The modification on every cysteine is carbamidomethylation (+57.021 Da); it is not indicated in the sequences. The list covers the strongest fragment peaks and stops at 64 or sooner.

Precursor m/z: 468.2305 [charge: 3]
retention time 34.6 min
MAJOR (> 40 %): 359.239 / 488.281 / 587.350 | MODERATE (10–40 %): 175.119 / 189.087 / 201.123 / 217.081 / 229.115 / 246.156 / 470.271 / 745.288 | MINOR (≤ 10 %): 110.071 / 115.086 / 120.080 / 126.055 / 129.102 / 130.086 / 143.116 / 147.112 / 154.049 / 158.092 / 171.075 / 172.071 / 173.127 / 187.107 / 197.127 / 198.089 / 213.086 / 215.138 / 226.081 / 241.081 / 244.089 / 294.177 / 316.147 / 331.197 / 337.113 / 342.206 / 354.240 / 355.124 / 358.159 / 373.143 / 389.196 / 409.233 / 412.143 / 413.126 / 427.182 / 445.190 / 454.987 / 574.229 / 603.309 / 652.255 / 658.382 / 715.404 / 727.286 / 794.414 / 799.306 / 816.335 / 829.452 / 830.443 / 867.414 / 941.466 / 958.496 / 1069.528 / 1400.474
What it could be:
1. SEVEENGAVEIAR (99%)
Molecular formula: C57H95N17O24
Calculated mass: 1401.6736 Da
Mass error: -2.8 ppm
Intensity explained: 83%
Source protein: cAMP-dependent protein kinase type II-beta regulatory subunit (PRKAR2B, P31323)
Organism: Homo sapiens
Precursor neutral mass: 1401.670 Da
Order taken from the database: S1-E2
Fragment ions: 158.092: y1-NH3, 172.071: int. NG, 175.119: y1, 189.087: a2, 201.123: int. EV-CO, 217.081: b2, 229.115: int. EV, 246.156: y2, 294.177: y5++, 316.147: b3, 358.159: int. EVE, 359.239: y3, 427.182: b4-H2O, 445.190: b4, 470.271: y4-H2O, 488.281: y4, 574.229: b5, 587.350: y5, 658.382: y6, 715.404: y7, 727.286: b7-H2O, 745.288: b7, 799.306: b8-NH3, 816.335: b8, 829.452: y8, 941.466: y9-NH3, 958.496: y9, 1069.528: y10-H2O

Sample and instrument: The analysed material came from Homo sapiens. Proteins were digested with trypsin. Fragmentation was done with HCD.